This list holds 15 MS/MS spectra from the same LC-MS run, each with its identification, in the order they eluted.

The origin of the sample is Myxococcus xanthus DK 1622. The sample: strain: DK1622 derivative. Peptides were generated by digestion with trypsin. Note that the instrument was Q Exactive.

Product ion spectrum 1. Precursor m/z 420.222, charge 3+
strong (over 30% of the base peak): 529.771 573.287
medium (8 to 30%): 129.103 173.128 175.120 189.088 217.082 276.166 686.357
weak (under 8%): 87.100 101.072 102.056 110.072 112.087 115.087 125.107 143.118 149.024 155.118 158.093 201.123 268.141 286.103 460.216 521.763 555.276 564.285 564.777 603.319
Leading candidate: LSSERPASQQR, 90%
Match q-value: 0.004
Peaks accounted for:
- y1 +R, 175.120
- y6, 686.357
- y9++ +SER, 529.771
- y10++ +S, 573.287
- b2 +LS, 201.123
- y1-NH3, 158.093
- y10-H2O++, 564.285
- y10-NH3++, 564.777
- a2, 173.128
- internal-SE-CO, 189.088
- internal-SE, 217.082
- internal-SSER, 460.216
- imm. Q, 101.072
- imm. E, 102.056
- imm. R-NH3, 112.087

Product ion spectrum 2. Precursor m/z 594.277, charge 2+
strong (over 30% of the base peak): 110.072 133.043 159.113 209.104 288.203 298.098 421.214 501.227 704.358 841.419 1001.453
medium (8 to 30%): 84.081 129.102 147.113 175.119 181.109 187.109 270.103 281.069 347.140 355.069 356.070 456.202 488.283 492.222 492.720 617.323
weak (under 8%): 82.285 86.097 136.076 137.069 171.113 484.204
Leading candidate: SVC[Carbamidomethyl]HSEAELR, 99%
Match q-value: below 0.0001
Peaks accounted for:
- y1 +R, 175.119
- y2 +L, 288.203
- y4 +AE, 488.283
- y5 +E, 617.323
- y6 +S, 704.358
- y7 +H, 841.419
- y7++, 421.214
- y8 +C[Carbamidomethyl], 1001.453
- y8++, 501.227
- b2 +SV, 187.109
- b3 +C[Carbamidomethyl], 347.140
- b4 +H, 484.204
- y8-H2O++, 492.222
- y8-NH3++, 492.720
- a2, 159.113
- a4, 456.202
- internal-C[Carbamidomethyl]H-CO, 270.103
- internal-C[Carbamidomethyl]H, 298.098
- imm. L/I, 86.097
- imm. H, 110.072
- imm. C(cam), 133.043

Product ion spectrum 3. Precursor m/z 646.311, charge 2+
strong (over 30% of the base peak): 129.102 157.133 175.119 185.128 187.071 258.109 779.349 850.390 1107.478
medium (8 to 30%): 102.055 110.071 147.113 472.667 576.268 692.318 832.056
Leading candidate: LAAGEASSEEATR, 90%
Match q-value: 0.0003
Peaks accounted for:
- y1 +R, 175.119
- y6, 692.318
- y7 +S, 779.349
- y8 +A, 850.390
- y11 +AGE, 1107.478
- b2 +LA, 185.128
- a2, 157.133
- internal-GE, 187.071
- internal-AGE, 258.109
- imm. E, 102.055

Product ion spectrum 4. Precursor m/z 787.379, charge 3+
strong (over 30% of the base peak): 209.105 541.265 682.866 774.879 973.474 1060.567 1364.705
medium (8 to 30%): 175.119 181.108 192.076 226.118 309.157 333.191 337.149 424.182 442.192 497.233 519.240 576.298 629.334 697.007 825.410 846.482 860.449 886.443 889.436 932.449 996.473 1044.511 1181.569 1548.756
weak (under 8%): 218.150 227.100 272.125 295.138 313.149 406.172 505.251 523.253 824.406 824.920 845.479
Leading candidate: AAEPGASEVPAAGAHASGAEGPAASAR, 90%
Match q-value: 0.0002
Peaks accounted for:
- y1 +R, 175.119
- y3 +SA, 333.191
- y7, 629.334
- y10 +GAE, 886.443
- y11 +S, 973.474
- y12 +A, 1044.511
- y13 +H, 1181.569
- y18, 1548.756
- y18++, 774.879
- y19++ +V, 824.406
- y21++ +SE, 932.449
- y23++ +GA, 996.473
- y24+++ +P, 697.007
- b3 +AAE, 272.125
- b6 +PGA, 497.233
- internal-PGA, 226.118
- internal-PGAS, 313.149
- internal-PGASE, 442.192
- internal-PAAGAH, 505.251
- internal-PGASEV, 541.265

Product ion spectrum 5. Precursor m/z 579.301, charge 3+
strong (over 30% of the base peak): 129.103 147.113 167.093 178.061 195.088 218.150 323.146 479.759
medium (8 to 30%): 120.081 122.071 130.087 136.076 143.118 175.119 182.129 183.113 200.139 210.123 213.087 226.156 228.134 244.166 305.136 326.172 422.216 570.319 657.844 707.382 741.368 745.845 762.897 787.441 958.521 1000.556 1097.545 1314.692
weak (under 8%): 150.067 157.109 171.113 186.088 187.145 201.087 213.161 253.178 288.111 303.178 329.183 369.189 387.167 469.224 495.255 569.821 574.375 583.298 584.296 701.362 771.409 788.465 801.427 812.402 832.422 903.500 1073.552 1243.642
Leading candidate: GHQVAGIDTRPWAEAK, 99%
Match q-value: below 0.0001
Peaks accounted for:
- y1 +K, 147.113
- y2 +A, 218.150
- y6, 701.362
- y8 +TR, 958.521
- y8++, 479.759
- y11 +GID, 1243.642
- y12 +A, 1314.692
- y12++, 657.844
- y13++ +V, 707.382
- y14++ +Q, 771.409
- b2 +GH, 195.088
- b3 +Q, 323.146
- b4 +V, 422.216
- y1-H2O, 129.103
- y1-NH3, 130.087
- y2-H2O, 200.139
- y3-H2O, 329.183
- y14-NH3++, 762.897
- b3-H2O, 305.136
- a2, 167.093
- internal-VA-CO, 143.118
- internal-VA, 171.113
- internal-AE, 201.087
- internal-QV, 228.134
- internal-WAE, 387.167

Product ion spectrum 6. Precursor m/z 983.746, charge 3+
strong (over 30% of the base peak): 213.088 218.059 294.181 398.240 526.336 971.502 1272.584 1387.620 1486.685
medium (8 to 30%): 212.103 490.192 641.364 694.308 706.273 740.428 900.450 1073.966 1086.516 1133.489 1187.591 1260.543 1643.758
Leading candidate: GC[Carbamidomethyl]PDPNYDTDGDGVVDGEDAC[Carbamidomethyl]VDKPGPK, 90%
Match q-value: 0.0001
Peaks accounted for:
- y4, 398.240
- y5 +K, 526.336
- y6 +D, 641.364
- y7 +V, 740.428
- y8 +C[Carbamidomethyl], 900.450
- y9 +A, 971.502
- y10 +D, 1086.516
- y12 +GE, 1272.584
- y13 +D, 1387.620
- y13++, 694.308
- y14 +V, 1486.685
- y24++, 1260.543
- b2 +GC[Carbamidomethyl], 218.059
- internal-PN, 212.103
- internal-PD, 213.088
- internal-DPNY, 490.192

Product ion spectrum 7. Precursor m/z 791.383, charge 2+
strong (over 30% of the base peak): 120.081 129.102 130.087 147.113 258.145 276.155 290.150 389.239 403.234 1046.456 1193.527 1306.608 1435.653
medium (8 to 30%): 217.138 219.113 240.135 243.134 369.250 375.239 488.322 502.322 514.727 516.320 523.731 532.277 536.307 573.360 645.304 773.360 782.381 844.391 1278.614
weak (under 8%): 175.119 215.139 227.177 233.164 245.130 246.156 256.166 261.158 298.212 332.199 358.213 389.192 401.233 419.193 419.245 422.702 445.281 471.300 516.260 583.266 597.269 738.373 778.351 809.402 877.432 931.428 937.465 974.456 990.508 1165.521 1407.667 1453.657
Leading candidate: MIRDEGAASDFIEK, 99%
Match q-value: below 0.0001
Peaks accounted for:
- y1 +K, 147.113
- y2 +E, 276.155
- y3 +I, 389.239
- y4 +F, 536.307
- y6 +SD, 738.373
- y7 +A, 809.402
- y9 +GA, 937.465
- b2 +MI, 245.130
- b3 +R, 401.233
- b4 +D, 516.260
- b5 +E, 645.304
- b7 +GA, 773.360
- b8 +A, 844.391
- b8++, 422.702
- b9 +S, 931.428
- b10 +D, 1046.456
- b10++, 523.731
- b11 +F, 1193.527
- b11++, 597.269
- b12 +I, 1306.608
- b13 +E, 1435.653
- y1-H2O, 129.102
- y1-NH3, 130.087
- y2-H2O, 258.145
- b10-H2O++, 514.727
- a2, 217.138
- a12, 1278.614
- parent-H2O++, 782.381
- internal-IE-CO, 215.139
- internal-FI-CO, 233.164
- internal-IE, 243.134
- internal-FI, 261.158
- imm. F, 120.081

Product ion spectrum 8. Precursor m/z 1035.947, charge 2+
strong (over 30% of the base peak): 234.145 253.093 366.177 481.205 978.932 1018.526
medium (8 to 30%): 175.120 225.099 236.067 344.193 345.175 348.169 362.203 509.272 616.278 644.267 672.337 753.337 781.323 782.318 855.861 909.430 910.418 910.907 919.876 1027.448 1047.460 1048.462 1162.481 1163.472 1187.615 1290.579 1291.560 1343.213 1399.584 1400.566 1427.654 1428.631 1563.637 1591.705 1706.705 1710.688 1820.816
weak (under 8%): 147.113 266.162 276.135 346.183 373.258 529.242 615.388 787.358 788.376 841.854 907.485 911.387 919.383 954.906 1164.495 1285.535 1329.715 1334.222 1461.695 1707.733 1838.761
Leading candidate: DHLDYHKDMEDYFQSK, 99%
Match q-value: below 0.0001
Peaks accounted for:
- y1 +K, 147.113
- y2 +S, 234.145
- y3 +Q, 362.203
- y4 +F, 509.272
- y5 +Y, 672.337
- y6 +D, 787.358
- y8 +ME, 1047.460
- y9 +D, 1162.481
- y10 +K, 1290.579
- y11 +H, 1427.654
- b2 +DH, 253.093
- b3 +L, 366.177
- b4 +D, 481.205
- b5 +Y, 644.267
- b6 +H, 781.323
- b7 +K, 909.430
- b11, 1399.584
- b14++ +YFQ, 919.383
- y3-H2O, 344.193
- y3-NH3, 345.175
- b3-H2O, 348.169
- a2, 225.099
- a5, 616.278
- a6, 753.337
- parent-NH3++, 1027.448
- internal-HK, 266.162
- internal-FQ, 276.135
- internal-HLDY, 529.242
- y8 M+1, 1048.462

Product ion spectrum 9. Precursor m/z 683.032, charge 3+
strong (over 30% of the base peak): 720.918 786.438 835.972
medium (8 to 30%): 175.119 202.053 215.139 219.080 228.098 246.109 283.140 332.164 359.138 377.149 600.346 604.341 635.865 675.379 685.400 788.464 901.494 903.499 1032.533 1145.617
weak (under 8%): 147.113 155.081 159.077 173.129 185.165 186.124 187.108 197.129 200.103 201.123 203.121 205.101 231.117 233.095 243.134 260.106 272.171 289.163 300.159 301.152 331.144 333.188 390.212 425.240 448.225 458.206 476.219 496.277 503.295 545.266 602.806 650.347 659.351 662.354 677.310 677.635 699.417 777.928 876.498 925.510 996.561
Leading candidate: SGTMVMAVASVASRPQVSIR, 90%
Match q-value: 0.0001
Peaks accounted for:
- y1 +R, 175.119
- y6, 699.417
- y11++, 600.346
- y12++ +A, 635.865
- y13++ +V, 685.400
- y14++ +A, 720.918
- y15++ +M, 786.438
- y16++ +V, 835.972
- y17++ +M, 901.494
- b3 +SGT, 246.109
- b4 +M, 377.149
- b5 +V, 476.219
- y9-NH3, 996.561
- y15-NH3++, 777.928
- b3-H2O, 228.098
- b4-H2O, 359.138
- b5-H2O, 458.206
- a5, 448.225
- internal-GT, 159.077
- internal-SI-CO, 173.129
- internal-SV, 187.108
- internal-SI, 201.123
- internal-MV-CO, 203.121
- internal-TM-CO, 205.101
- internal-MV, 231.117
- internal-TM, 233.095
Further peaks fit a co-eluting peptide: AM[Oxidation]LEDIATLTGGR, charge 2, m/z 682.35; its peaks: b2 219.080, y3 289.163, b3 332.164, y4 390.212, y5 503.295, y6 604.341, y7 675.379, y8 788.464, y10 1032.533, y11 1145.617

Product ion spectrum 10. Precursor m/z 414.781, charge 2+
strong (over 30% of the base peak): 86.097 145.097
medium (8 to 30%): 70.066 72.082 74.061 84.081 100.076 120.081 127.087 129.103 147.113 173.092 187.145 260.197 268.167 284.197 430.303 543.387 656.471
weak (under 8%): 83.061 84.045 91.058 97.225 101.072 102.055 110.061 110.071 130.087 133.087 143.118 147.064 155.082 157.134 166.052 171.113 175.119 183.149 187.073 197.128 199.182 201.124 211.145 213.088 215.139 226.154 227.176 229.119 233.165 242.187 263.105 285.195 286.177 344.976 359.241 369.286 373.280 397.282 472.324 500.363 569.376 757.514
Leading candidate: ATLLGILK, 99%
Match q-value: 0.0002
Peaks accounted for:
- y1 +K, 147.113
- y2 +L, 260.197
- y3 +I, 373.280
- y4 +G, 430.303
- y5 +L, 543.387
- y6 +L, 656.471
- y7 +T, 757.514
- b2 +AT, 173.092
- b3 +L, 286.177
- y1-H2O, 129.103
- y1-NH3, 130.087
- y2-H2O, 242.187
- b2-H2O, 155.082
- b3-H2O, 268.167
- a2, 145.097
- internal-LG-CO, 143.118
- internal-LG, 171.113
- internal-TL-CO, 187.145
- internal-TL-H2O, 197.128
- internal-LL-CO, 199.182
- internal-TL, 215.139
- internal-LL, 227.176
- internal-LLG, 284.197
- internal-LLGI, 397.282
- imm. T, 74.061
- imm. K-NH3, 84.081
- imm. L/I, 86.097

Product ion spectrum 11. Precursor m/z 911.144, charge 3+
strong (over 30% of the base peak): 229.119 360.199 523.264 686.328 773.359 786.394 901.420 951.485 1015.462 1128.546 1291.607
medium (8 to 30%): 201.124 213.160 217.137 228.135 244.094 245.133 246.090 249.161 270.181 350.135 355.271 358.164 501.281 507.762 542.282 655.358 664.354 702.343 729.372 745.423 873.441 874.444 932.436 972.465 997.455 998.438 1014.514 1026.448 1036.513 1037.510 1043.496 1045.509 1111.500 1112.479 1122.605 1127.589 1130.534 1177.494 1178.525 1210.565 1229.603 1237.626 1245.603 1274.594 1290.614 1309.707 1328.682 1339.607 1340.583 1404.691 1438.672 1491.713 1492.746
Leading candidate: VEEALTKDQILSLYINQSYYGQR, 90%
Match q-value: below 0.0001
Peaks accounted for:
- y3 +GQR, 360.199
- y4 +Y, 523.264
- y5 +Y, 686.328
- y6 +S, 773.359
- y7 +Q, 901.420
- y8 +N, 1015.462
- y9 +I, 1128.546
- y10 +Y, 1291.607
- y11 +L, 1404.691
- y12 +S, 1491.713
- b2 +VE, 229.119
- b3 +E, 358.164
- b5 +AL, 542.282
- b9, 1014.514
- b9++, 507.762
- b10 +I, 1127.589
- b12++ +LS, 664.354
- y8-H2O, 997.455
- y8-NH3, 998.438
- y10-NH3, 1274.594
- b12-H2O, 1309.707
- b12-H2O++, 655.358
- a2, 201.124
- internal-IN, 228.135
- internal-DQ, 244.094

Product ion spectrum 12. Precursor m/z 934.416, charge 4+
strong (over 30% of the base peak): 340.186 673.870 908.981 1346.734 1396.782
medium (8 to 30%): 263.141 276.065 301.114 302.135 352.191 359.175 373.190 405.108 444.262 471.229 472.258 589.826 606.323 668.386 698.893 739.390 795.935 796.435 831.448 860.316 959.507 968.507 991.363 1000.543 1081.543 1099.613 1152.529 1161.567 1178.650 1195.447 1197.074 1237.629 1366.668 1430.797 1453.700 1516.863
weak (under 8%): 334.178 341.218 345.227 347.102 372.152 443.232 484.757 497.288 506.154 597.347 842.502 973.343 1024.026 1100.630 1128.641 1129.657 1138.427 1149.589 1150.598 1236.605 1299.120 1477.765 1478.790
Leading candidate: DQGAGDQGMMFGFAC[Carbamidomethyl]DETPELMPAPIHYAHAITR, 99%
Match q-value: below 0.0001
Peaks accounted for:
- y5, 597.347
- y6 +A, 668.386
- y7 +Y, 831.448
- y8 +H, 968.507
- y8++, 484.757
- y10 +PI, 1178.650
- y10++, 589.826
- y12 +PA, 1346.734
- y12++, 673.870
- y13 +M, 1477.765
- y13++, 739.390
- y14++ +L, 795.935
- y16++ +PE, 908.981
- y16+++, 606.323
- y17++ +T, 959.507
- y18++ +E, 1024.026
- y19++ +D, 1081.543
- y20++ +C[Carbamidomethyl], 1161.567
- y21++ +A, 1197.074
- y23++ +GF, 1299.120
- b3 +DQG, 301.114
- b4 +A, 372.152
- b9, 860.316
- b10 +M, 991.363
- b11 +F, 1138.427
- b12 +G, 1195.447
- b10-H2O, 973.343
- internal-C[Carbamidomethyl]D, 276.065
- internal-PEL, 340.186
- internal-AC[Carbamidomethyl]D, 347.102
- internal-C[Carbamidomethyl]DE, 405.108
- internal-PELM, 471.229
- internal-C[Carbamidomethyl]DET, 506.154
- y14++ M+1, 796.435

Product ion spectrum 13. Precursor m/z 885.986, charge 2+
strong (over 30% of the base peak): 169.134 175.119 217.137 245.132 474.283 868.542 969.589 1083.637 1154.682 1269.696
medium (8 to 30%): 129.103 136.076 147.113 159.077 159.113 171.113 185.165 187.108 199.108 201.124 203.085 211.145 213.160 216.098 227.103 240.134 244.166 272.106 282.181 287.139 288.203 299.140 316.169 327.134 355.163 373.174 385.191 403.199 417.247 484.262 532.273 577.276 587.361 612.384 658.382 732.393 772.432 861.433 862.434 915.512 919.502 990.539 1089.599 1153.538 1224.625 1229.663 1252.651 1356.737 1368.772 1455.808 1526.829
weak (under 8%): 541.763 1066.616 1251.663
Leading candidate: LMASVDANTPALLWLR, 99%
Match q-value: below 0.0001
Peaks accounted for:
- y1 +R, 175.119
- y2 +L, 288.203
- y3 +W, 474.283
- y4 +L, 587.361
- y7 +PAL, 868.542
- y8 +T, 969.589
- y9 +N, 1083.637
- y11 +DA, 1269.696
- y12 +V, 1368.772
- y13 +S, 1455.808
- y14 +A, 1526.829
- b2 +LM, 245.132
- b3 +A, 316.169
- b4 +S, 403.199
- b4-H2O, 385.191
- b5-H2O, 484.262
- a2, 217.137
- internal-AS, 159.077
- internal-SV-CO, 159.113
- internal-TP-CO, 171.113
- internal-SV, 187.108
- internal-TP, 199.108
- internal-MA, 203.085
- internal-NT, 216.098
- internal-PAL, 282.181
- internal-ASVD, 373.174

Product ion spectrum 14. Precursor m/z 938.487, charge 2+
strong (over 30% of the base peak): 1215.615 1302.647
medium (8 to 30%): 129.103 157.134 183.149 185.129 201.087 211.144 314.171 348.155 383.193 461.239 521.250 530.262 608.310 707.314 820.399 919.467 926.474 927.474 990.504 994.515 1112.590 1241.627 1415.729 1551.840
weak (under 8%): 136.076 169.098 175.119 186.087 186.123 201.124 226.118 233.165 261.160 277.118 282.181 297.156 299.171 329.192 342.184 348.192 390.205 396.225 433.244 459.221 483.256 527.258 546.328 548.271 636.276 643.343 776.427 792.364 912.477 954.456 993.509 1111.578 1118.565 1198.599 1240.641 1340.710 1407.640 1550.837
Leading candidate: IAEFLSPQAVIADMQSR, 99%
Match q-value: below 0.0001
Peaks accounted for:
- y1 +R, 175.119
- y3 +QS, 390.205
- y4 +M, 521.250
- y5 +D, 636.276
- y6 +A, 707.314
- y7 +I, 820.399
- y8 +V, 919.467
- y9 +A, 990.504
- y10 +Q, 1118.565
- y11 +P, 1215.615
- y11++, 608.310
- y12 +S, 1302.647
- y13 +L, 1415.729
- b2 +IA, 185.129
- b3 +E, 314.171
- b4 +F, 461.239
- y11-NH3, 1198.599
- b6-H2O, 643.343
- a2, 157.134
- a4, 433.244
- internal-AE, 201.087
- internal-LS, 201.124
- internal-PQ, 226.118
- internal-FL-CO, 233.165
- internal-FL, 261.160
- internal-EF, 277.118
- internal-PQA, 297.156
- internal-QAV, 299.171
- internal-AEF, 348.155
- internal-FLS, 348.192
- internal-PQAV, 396.225

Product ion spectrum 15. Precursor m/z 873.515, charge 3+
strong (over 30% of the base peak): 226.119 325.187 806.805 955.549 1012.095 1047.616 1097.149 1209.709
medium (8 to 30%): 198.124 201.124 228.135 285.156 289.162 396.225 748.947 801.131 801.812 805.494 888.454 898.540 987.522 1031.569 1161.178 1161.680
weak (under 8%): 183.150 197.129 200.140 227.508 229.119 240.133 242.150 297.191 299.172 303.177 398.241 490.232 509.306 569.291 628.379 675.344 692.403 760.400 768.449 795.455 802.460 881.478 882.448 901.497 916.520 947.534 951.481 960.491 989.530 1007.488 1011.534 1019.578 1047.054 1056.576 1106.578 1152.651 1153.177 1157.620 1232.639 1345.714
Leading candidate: TVPQVAINWLLQRPSVSTIVIGAR, 90%
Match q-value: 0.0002
Peaks accounted for:
- y3 +GAR, 303.177
- y12++, 628.379
- y13++ +Q, 692.403
- y14++ +L, 748.947
- y15++ +L, 805.494
- y16++ +W, 898.540
- y17++ +N, 955.549
- y18++ +I, 1012.095
- y19++ +A, 1047.616
- y20++ +V, 1097.149
- y21++ +Q, 1161.178
- y22++ +P, 1209.709
- y22+++, 806.805
- b2 +TV, 201.124
- internal-VP, 197.129
- internal-PQ-CO, 198.124
- internal-QV-CO, 200.140
- internal-PQ, 226.119
- internal-QV, 228.135
- internal-LQ, 242.150
- internal-QVA, 299.172
- internal-VPQ, 325.187
- internal-PQVA, 396.225
- internal-VAIN, 398.241
- internal-PQVAI, 509.306
- y21++ M+1, 1161.680